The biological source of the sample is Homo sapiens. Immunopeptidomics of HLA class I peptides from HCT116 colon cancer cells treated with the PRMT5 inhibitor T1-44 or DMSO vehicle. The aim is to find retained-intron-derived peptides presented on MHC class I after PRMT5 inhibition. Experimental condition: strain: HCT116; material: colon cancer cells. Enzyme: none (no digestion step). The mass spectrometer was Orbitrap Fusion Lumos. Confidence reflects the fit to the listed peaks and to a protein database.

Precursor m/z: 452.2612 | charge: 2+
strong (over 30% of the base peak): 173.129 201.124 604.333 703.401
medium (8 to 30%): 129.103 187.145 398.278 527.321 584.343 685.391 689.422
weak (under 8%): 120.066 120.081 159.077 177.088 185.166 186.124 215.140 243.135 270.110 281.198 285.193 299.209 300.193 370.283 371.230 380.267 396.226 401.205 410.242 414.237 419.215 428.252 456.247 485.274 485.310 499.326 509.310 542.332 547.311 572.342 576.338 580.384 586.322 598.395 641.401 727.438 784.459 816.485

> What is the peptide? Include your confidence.
SLVGKLEGT [very strong]

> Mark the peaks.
{"120.07": "y1", "159.08": "y2-H2O", "173.13": "a2", "177.09": "y2", "186.12": "GK internal", "201.12": "b2", "215.14": "LE-CO internal", "243.14": "LE internal", "285.19": "VGK internal", "299.21": "GKL internal", "300.19": "b3", "371.23": "KLE internal", "398.28": "LVGK internal", "401.21": "y4-H2O", "419.22": "y4", "428.25": "GKLE internal", "485.31": "b5", "547.31": "y5", "580.38": "b6-H2O", "586.32": "y6-H2O", "598.40": "b6", "604.33": "y6", "685.39": "y7-H2O", "703.40": "y7", "727.44": "b7", "784.46": "b8", "816.49": "y8"}

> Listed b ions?
b2, b3, b5, b6, b7 and b8.

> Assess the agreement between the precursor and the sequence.
+0.6 ppm, based on a calculated m/z of 452.2609.

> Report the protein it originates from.
U5 small nuclear ribonucleoprotein 200 kDa helicase (SNRNP200, O75643), residues 42 to 50.

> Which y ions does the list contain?
y1, y2, y4, y5, y6, y7 and y8.